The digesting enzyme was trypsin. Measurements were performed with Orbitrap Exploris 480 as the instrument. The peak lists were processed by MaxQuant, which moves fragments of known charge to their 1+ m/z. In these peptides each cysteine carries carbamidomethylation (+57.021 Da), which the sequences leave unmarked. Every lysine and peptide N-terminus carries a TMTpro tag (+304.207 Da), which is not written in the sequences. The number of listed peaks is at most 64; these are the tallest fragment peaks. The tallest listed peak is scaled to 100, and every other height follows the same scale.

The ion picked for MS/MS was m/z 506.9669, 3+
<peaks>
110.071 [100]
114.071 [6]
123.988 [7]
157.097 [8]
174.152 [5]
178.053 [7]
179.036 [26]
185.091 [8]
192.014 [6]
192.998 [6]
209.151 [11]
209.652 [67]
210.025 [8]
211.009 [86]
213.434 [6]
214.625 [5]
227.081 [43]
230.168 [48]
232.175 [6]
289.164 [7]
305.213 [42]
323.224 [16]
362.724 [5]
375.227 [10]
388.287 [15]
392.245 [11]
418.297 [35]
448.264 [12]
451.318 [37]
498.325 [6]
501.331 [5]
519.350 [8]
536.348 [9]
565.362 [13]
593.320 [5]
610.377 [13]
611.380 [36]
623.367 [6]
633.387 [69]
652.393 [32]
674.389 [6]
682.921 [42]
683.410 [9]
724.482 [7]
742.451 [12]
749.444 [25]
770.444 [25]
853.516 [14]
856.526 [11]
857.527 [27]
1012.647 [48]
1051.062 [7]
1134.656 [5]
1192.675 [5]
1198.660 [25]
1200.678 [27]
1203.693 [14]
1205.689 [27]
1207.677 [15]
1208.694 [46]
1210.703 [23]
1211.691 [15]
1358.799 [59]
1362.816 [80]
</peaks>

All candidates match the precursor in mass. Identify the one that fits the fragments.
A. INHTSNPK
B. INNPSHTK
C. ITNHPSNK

C, i.e. ITNHPSNK. Matched b and y fragment ions: 5 for A, 2 for B and 9 for C.

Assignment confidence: very high, 99%
Explained peaks:
imm(H): 110.071
tag ion: 305.213
y4++: 375.227
b1: 418.297
y1: 451.318
b2-H2O: 501.331
b2: 519.350
y2: 565.362
b3: 633.387
y3: 652.393
a4: 742.451
y4: 749.444
b4: 770.444